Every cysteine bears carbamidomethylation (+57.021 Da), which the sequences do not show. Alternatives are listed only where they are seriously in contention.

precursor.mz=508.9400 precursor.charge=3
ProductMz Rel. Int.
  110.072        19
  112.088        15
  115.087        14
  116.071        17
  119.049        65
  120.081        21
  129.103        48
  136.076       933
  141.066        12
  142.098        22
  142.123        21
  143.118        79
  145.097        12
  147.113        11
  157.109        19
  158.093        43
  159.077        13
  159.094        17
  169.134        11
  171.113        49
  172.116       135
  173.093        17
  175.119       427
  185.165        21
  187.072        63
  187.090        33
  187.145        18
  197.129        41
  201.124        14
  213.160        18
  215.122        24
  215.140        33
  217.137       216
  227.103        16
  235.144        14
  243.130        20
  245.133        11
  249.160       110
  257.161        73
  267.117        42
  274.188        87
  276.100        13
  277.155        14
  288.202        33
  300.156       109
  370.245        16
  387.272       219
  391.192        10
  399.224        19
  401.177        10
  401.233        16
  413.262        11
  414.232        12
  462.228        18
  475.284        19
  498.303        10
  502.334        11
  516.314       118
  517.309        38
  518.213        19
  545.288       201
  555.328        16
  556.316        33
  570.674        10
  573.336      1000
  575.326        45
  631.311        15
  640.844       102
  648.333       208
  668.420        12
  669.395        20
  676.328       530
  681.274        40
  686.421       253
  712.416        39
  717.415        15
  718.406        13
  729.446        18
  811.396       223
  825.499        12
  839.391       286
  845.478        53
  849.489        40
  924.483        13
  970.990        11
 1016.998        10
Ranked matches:
1. [+42.0106]-KMVSGMYLGELVR: 90%
Elemental formula: C67H113N17O19S2
Precursor error: +9.3 ppm
Intensity explained: 56%
Protein: Hexokinase-1 (HK1, P19367)
Protein positions: 295-307
Protein's organism: Homo sapiens
Residues whose order the peaks leave open: M2-M6
Peak identities: imm R-NH3 (112.09), imm Y (136.08), a1 (143.12), y1-H2O (157.11), y1-NH3 (158.09), GE-CO internal (159.08), b1 (171.11), y1 (175.12), LV-CO internal (185.17), GE internal (187.07), LV internal (213.16), YL-CO internal (249.16), y2-NH3 (257.16), y2 (274.19), SGM internal (276.10), YL internal (277.16), LGE internal (300.16), y3-NH3 (370.25), y3 (387.27), GELV internal (399.22), y4-H2O (498.30), y4 (516.31), y5-H2O (555.33), y5-NH3 (556.32), y5 (573.34), y6-NH3 (669.40), y6 (686.42), y7 (849.49)

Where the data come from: Source organism: Homo sapiens. Tandem mass spectra were obtained by HCD.